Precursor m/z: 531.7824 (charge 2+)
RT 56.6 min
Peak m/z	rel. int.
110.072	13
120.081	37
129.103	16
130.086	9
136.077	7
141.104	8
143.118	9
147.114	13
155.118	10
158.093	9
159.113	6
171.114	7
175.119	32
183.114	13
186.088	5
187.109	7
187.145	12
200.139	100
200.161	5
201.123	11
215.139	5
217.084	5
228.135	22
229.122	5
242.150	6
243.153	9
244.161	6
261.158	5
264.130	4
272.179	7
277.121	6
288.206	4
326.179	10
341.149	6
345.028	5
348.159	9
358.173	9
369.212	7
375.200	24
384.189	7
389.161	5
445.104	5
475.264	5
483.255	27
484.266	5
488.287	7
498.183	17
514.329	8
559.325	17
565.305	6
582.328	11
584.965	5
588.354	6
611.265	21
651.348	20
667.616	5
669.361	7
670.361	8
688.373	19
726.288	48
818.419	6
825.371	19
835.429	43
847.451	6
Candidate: NLFEALNNK
Match confidence: near certain
Alternatives: none close
Modifications: none
Monoisotopic mass: 1061.5506 Da
Precursor error: -0.3 ppm
Share of listed intensity explained: 42%
Bond coverage: 7 of 8
Protein: Caspase-14 (CASP14, P31944)
Protein's organism: Homo sapiens
Neutral mass: 1061.550 Da
Specificity: one end was not made by the enzyme
Annotated peaks: 147.114 is y1, 261.158 is y2, 488.287 is y4, 559.325 is y5, 835.429 is y7, 228.135 is b2, 375.200 is b3, 688.373 is b6, 129.103 is y1-H2O, 130.086 is y1-NH3, 818.419 is y7-NH3, 358.173 is b3-NH3, 670.361 is b6-H2O, 200.139 is a2, 348.159 is int FEA, 120.081 is imm(F)

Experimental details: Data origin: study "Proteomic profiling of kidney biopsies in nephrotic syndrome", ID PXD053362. Source species: Homo sapiens. Conditions of this sample: material: laser-microdissected kidney biopsy tissue (FFPE); clinical group: idiopathic nephrotic syndrome. Digest: trypsin. How were the spectra acquired? On Orbitrap Exploris 480, using HCD.